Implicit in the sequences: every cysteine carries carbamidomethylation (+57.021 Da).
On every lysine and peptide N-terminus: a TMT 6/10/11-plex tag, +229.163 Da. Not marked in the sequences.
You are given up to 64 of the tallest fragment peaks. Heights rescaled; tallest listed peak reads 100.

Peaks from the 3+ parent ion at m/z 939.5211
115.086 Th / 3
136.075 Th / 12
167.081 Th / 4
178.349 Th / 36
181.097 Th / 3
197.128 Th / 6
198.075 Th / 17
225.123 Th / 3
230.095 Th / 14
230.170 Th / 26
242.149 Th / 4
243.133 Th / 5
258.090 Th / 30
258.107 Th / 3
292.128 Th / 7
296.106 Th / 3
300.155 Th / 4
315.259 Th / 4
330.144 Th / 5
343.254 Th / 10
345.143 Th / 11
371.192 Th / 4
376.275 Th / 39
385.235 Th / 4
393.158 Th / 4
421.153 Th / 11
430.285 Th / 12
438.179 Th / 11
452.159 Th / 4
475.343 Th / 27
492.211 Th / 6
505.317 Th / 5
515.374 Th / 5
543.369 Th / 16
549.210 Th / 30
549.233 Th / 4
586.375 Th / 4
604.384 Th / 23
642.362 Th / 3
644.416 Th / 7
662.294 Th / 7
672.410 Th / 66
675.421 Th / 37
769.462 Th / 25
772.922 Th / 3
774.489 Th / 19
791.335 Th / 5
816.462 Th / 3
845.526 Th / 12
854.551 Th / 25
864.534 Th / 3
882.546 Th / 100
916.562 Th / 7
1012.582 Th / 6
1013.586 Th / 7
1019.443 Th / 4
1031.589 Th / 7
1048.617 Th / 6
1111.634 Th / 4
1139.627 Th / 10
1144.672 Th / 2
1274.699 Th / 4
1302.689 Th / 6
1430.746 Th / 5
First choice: LSLEPLPCYQLELDAAVAEVK (99%)
Modifications: only the fixed ones
Theoretical neutral mass: 2815.5447 Da
Precursor mass error: -1.2 ppm
Intensity explained: 82%
Bonds covered: 18 of 20
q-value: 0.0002
Observed mass: 2815.541 Da
Stretches of unproven order: P7-C8, L11-E12
Explained peaks: 376.275 is y1+; 475.343 is y2+; 604.384 is y3+; 675.421 is y4+; 774.489 is y5+; 845.526 is y6+; 916.562 is y7+; 1031.589 is y8+; 1144.672 is y9+; 343.254 is b1+; 430.285 is b2+; 543.369 is b3+; 672.410 is b4+; 769.462 is b5+; 882.546 is b6+; 1139.627 is b8+; 1302.689 is b9+; 1430.746 is b10+; 586.375 is y3-H2O+; 1013.586 is y8-H2O+; 864.534 is b6-H2O+; 315.259 is a1+; 515.374 is a3+; 644.416 is a4+; 854.551 is a6+; 1111.634 is a8+; 1274.699 is a9+; 225.123 is int(LE-H2O); 230.095 is int(PC-CO); 242.149 is int(QL); 243.133 is int(LE); 258.090 is int(PC); 258.107 is int(DAA); 292.128 is int(YQ); 300.155 is int(LDA); 371.192 is int(QLE); 421.153 is int(PCY); 452.159 is int(CYQ); 549.210 is int(PCYQ); 662.294 is int(PCYQL); 791.335 is int(PCYQLE); 136.075 is imm. Y; 230.170 is tag ion

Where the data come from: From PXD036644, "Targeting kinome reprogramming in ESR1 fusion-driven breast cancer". Organisms in this study: Homo sapiens and Mus musculus. Experimental condition: material: patient-derived xenograft tumor; clinical group: ER-positive breast cancer; fraction: 05. enzyme=trypsin. The spectra come from LTQ Orbitrap, and fragmentation was by HCD.